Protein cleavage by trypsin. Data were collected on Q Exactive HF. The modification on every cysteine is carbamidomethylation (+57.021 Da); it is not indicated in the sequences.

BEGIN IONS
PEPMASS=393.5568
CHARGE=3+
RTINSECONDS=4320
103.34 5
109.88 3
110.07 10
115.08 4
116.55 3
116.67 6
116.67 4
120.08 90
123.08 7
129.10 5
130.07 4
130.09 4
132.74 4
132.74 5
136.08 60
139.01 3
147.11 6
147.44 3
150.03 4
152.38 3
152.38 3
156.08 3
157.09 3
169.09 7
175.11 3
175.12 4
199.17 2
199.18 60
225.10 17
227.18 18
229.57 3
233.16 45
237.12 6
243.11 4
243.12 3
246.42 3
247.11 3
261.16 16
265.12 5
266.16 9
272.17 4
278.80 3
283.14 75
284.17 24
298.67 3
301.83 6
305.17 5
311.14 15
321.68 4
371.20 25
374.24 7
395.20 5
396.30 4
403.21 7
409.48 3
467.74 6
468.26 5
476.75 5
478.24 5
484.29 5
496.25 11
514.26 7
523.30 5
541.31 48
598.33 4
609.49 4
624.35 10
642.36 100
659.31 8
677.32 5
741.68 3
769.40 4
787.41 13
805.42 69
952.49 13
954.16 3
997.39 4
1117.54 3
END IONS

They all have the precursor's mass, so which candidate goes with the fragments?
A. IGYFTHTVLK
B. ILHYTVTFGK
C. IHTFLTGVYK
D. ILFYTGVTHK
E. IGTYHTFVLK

Option D.

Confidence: almost certain, 99%
Identified fragments:
imm H: 110.07
imm F: 120.08
y1-H2O: 129.10
y1-NH3: 130.09
imm Y: 136.08
y1: 147.11
a2: 199.18
b2: 227.18
LF-CO internal: 233.16
YT-CO internal: 237.12
YT-H2O internal: 247.11
LF internal: 261.16
YT internal: 265.12
y2-H2O: 266.16
FY-CO internal: 283.14
y2: 284.17
FY internal: 311.14
y6++: 321.68
b3: 374.24
GVTH internal: 395.20
y7++: 403.21
y8-H2O++: 467.74
y8++: 476.75
y4: 484.29
y5-H2O: 523.30
y5: 541.31
y6-H2O: 624.35
y6: 642.36
y7-H2O: 787.41
y7: 805.42
y8: 952.49